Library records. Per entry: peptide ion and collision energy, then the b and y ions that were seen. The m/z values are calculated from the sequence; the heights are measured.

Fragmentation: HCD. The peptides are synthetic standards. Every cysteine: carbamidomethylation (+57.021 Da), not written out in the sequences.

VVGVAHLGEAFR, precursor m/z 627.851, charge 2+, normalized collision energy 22
175.1190: 0.06 "y1"
199.1441: 0.16 "b2"
256.1656: 0.14 "b3"
322.1874: 0.05 "y2"
355.2340: 0.18 "b4"
393.2245: 0.11 "y3"
415.2194: 0.09 "y7²⁺"
426.2711: 0.15 "b5"
450.7379: 0.20 "y8²⁺"
500.2722: 0.09 "y9²⁺"
522.2671: 0.05 "y4"
528.7829: 1.00 "y10²⁺"
563.3300: 0.21 "b6"
578.3171: 0.28 "y11²⁺"
579.2885: 0.40 "y5"
676.4141: 0.29 "b7"
692.3726: 0.22 "y6"
733.4355: 0.02 "b8"
829.4315: 0.42 "y7"
862.4781: 0.09 "b9"
900.4686: 0.59 "y8"
933.5153: 0.02 "b10"
999.5370: 0.02 "y9"
1056.5585: 0.29 "y10"
1080.5836: 0.05 "b11"

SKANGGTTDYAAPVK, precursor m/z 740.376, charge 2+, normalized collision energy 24
147.1128: 0.23 "y1"
216.1343: 0.62 "b2"
246.1812: 0.02 "y2"
287.1714: 0.22 "b3"
343.2340: 1.00 "y3"
401.2143: 0.15 "b4"
414.2711: 0.22 "y4"
485.3082: 0.08 "y5"
569.2622: 0.04 "b12²⁺"
616.3049: 0.04 "b7"
617.7886: 0.07 "b13²⁺"
632.8120: 0.03 "y13²⁺"
648.3715: 0.28 "y6"
696.8595: 0.12 "y14²⁺"
763.3985: 0.07 "y7"
832.3795: 0.26 "b9"
864.4462: 0.14 "y8"
965.4938: 0.08 "y9"
995.4429: 0.04 "b10"
1022.5153: 0.24 "y10"
1066.4800: 0.14 "b11"
1079.5367: 0.33 "y11"
1137.5171: 0.60 "b12"
1193.5797: 0.48 "y12"
1234.5698: 0.03 "b13"
1264.6168: 0.95 "y13"
1333.6383: 0.13 "b14"

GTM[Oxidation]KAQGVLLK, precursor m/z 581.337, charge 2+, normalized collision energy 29
147.1128: 1.00 "y1"
159.0764: 0.35 "b2"
260.1969: 0.44 "y2"
373.2809: 0.26 "y3"
502.3021: 0.35 "y9²⁺"
505.2439: 0.13 "b5"
529.3708: 0.17 "y5"
657.4294: 0.15 "y6"
728.4665: 0.55 "y7"
789.3923: 0.32 "b8"
856.5615: 0.36 "y8"
902.4764: 0.35 "b9"
1015.5605: 0.34 "b10"

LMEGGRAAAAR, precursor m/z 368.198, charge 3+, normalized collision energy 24
175.1190: 0.04 "y1"
245.1318: 0.03 "b2"
246.1561: 0.01 "y2"
308.1879: 0.01 "y6²⁺"
317.1932: 0.01 "y3"
336.6986: 0.01 "y7²⁺"
365.2094: 0.22 "y8²⁺"
374.1744: 0.01 "b3"
388.2303: 0.01 "y4"
429.7307: 1.00 "y9²⁺"
459.2674: 0.02 "y5"
495.2509: 0.74 "y10²⁺"

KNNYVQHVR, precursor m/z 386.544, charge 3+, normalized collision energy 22
175.1190: 0.49 "y1"
270.1561: 0.27 "y4²⁺"
274.1874: 0.38 "y2"
411.2463: 0.96 "y3"
458.2434: 0.31 "y7²⁺"
515.2649: 0.98 "y8²⁺"
520.2514: 0.93 "b4"
539.3049: 1.00 "y4"
619.3198: 0.45 "b5"

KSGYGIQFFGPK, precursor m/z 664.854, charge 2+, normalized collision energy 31
147.1128: 0.04 "y1"
216.1343: 0.13 "b2"
244.1656: 0.23 "y2"
273.1557: 0.03 "b3"
301.1870: 0.37 "y3"
436.2191: 0.06 "b4"
448.2554: 0.25 "y4"
493.2405: 0.02 "b5"
528.7793: 0.01 "y9²⁺"
591.8007: 0.01 "b11²⁺"
595.3239: 0.21 "y5"
606.3246: 0.07 "b6"
723.3824: 0.24 "y6"
734.3832: 0.06 "b7"
836.4665: 0.10 "y7"
881.4516: 0.06 "b8"
893.4880: 0.51 "y8"
1028.5200: 0.07 "b9"
1056.5513: 0.15 "y9"
1085.5415: 0.11 "b10"
1113.5728: 0.55 "y10"
1182.5942: 0.10 "b11"
1200.6047: 1.00 "y11"

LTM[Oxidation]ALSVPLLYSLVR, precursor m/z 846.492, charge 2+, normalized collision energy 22
175.1190: 0.02 "y1"
215.1390: 0.01 "b2"
362.1744: 0.03 "b3"
433.2115: 0.13 "b4"
474.3035: 0.03 "y4"
546.2956: 0.16 "b5"
633.3276: 0.06 "b6"
637.3668: 0.05 "y5"
732.3961: 0.11 "b7"
739.4260: 0.08 "y13²⁺"
750.4509: 0.03 "y6"
960.5877: 1.00 "y8"
1059.6561: 0.15 "y9"
1146.6881: 0.43 "y10"
1218.6803: 0.01 "b11"
1259.7722: 0.09 "y11"
1330.8093: 0.08 "y12"

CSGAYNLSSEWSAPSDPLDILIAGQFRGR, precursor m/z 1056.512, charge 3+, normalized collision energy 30
175.1190: 0.14 "y1"
248.0699: 0.12 "b2"
305.0914: 0.30 "b3"
360.6986: 0.07 "y6²⁺"
376.1285: 0.24 "b4"
396.2172: 0.20 "y7²⁺"
509.3012: 0.12 "y9²⁺"
565.8433: 0.10 "y10²⁺"
728.4252: 1.00 "y13²⁺"
877.9810: 0.53 "y16²⁺"
913.4996: 0.33 "y17²⁺"
957.0156: 0.27 "y18²⁺"
1050.0553: 0.29 "y19²⁺"
1114.5765: 0.13 "y20²⁺"
1158.0925: 0.15 "y21²⁺"
1201.6086: 0.31 "y22²⁺"
1315.1721: 0.15 "y24²⁺"

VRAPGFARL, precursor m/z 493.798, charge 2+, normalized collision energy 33
132.1019: 0.16 "y1"
256.1768: 0.30 "b2"
327.2139: 0.17 "b3"
330.6950: 0.12 "y6²⁺"
359.2401: 0.04 "y3"
366.2136: 0.05 "y7²⁺"
428.2510: 0.38 "b8²⁺"
444.2641: 0.09 "y8²⁺"
481.2881: 0.11 "b5"
506.3085: 0.03 "y4"
563.3300: 0.07 "y5"
628.3566: 0.34 "b6"
660.3828: 0.82 "y6"
699.3937: 0.31 "b7"
731.4199: 1.00 "y7"